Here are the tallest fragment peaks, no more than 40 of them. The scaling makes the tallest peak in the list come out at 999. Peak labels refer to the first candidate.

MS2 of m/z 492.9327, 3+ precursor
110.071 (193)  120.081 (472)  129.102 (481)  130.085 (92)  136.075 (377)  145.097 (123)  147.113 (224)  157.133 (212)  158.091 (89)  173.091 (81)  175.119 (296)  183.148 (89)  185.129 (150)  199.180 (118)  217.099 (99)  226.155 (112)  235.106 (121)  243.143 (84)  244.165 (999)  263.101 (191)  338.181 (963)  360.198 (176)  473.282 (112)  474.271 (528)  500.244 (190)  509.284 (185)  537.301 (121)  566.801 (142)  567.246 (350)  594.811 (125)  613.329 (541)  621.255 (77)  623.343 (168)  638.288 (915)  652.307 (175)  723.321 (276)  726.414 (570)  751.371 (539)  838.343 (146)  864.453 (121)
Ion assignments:
  175.119 y1 +R
  338.181 y2 +Y
  567.246 y4 +ND
  638.288 y5 +A
  751.371 y6 +I
  864.453 y7 +L
  243.143 b2 +NK
  500.244 b5 +GEA
  613.329 b6 +L
  726.414 b7 +L
  158.091 y1-NH3
  621.255 y5-NH3
  157.133 internal AL-CO
  185.129 internal AL
  136.075 imm. Y
Candidates, best first:
  NKGEALLIANDYR (secure)
Modified residues: none; Theoretical neutral mass: 1475.7732 Da; Precursor mass error: +2.0 ppm; Observed mass: 1475.776 Da; Order not fixed by the main ion series: N1-K2, G3-A5, N10-D11

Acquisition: The material is from Maribacter sp. MAR_2009_72. Conditions of this sample: strain: MAR_2009_72 (DSM 29384); material: cells; medium: HaHa_100V with 0.3 g/L casamino acids; treatment: galactose; dose: 2 g/L; time: harvest at OD600 0.25. Digestion protease: trypsin. How were the spectra acquired? On Q Exactive HF, using HCD.